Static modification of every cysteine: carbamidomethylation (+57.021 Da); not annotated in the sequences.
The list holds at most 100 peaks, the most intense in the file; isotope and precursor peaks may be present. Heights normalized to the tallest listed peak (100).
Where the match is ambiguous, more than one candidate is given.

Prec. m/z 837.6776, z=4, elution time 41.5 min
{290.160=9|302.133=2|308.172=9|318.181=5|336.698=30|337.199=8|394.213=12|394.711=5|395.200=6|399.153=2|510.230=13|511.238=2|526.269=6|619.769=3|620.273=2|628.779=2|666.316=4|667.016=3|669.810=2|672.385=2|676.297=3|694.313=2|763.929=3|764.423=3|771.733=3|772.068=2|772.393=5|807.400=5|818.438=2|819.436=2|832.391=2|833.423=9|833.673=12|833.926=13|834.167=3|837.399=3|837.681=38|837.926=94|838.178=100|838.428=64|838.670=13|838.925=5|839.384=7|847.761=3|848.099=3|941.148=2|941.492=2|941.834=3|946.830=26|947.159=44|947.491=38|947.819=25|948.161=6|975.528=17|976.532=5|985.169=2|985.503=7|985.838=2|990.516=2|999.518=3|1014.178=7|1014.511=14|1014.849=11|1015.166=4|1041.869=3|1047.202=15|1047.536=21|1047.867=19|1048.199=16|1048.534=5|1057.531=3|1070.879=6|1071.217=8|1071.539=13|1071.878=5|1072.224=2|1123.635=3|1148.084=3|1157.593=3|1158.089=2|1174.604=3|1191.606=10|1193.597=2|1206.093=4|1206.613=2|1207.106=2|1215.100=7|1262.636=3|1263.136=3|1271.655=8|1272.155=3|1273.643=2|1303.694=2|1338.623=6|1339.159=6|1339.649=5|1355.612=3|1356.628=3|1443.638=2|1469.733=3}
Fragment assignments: [(672.39, "y5"), (336.70, "y5^2+"), (394.21, "y6^2+"), (763.93, "y12^2+"), (999.52, "y16^2+"), (771.73, "y19^3+"), (847.76, "y21^3+"), (946.83, "y24^3+"), (985.17, "y25^3+"), (1014.18, "y26^3+"), (1047.20, "y27^3+"), (1070.88, "y28^3+"), (308.17, "b3"), (395.20, "b4"), (510.23, "b5"), (694.31, "b7"), (807.40, "b8"), (990.52, "y16-H2O^2+"), (1148.08, "y19-H2O^2+"), (1206.09, "y20-NH3^2+"), (1262.64, "y21-NH3^2+"), (290.16, "b3-H2O"), (676.30, "b7-H2O"), (666.32, "a7"), (833.42, "precursor-NH3^4+"), (837.68, "precursor^4+"), (302.13, "internal VSD"), (337.20, "y5^2+ M+1"), (394.71, "y6^2+ M+1"), (511.24, "b5 M+1"), (772.07, "y19^3+ M+1"), (833.67, "precursor-NH3^4+ M+1"), (833.93, "precursor-NH3^4+ M+2"), (837.93, "precursor^4+ M+1"), (838.18, "precursor^4+ M+2"), (838.43, "precursor^4+ M+3"), (848.10, "y21^3+ M+1"), (947.16, "y24^3+ M+1"), (947.49, "y24^3+ M+2"), (947.82, "y24^3+ M+3"), (985.50, "y25^3+ M+1"), (985.84, "y25^3+ M+2"), (1014.51, "y26^3+ M+1"), (1014.85, "y26^3+ M+2"), (1047.54, "y27^3+ M+1"), (1047.87, "y27^3+ M+2"), (1048.20, "y27^3+ M+3"), (1071.22, "y28^3+ M+1"), (1263.14, "y21-NH3^2+ M+1")]
Assignment: HAVSDPSILDSLDLNEDEREVLIN[+0.9840]NINRR (prob. 0.85)
Monoisotopic mass: 3346.6753 Da; Mass error: +1.8 ppm; Protein match: Eukaryotic translation initiation factor 2 subunit 1 (EIF2S1, P05198); Residues: 155-183; Observed mass: 3346.681 Da; Residues the ladder does not order: P6-S7, L9-D10, S11-D13, L14-D17, E18-I23, N25-R29

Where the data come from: Species: Homo sapiens. Experimental condition: run type: fraction series; strain: Hep3B; material: cells; health: hepatocellular carcinoma; method: Q Exactive, data-dependent LC-MS/MS; fraction: fraction 2. Fragmentation type: HCD.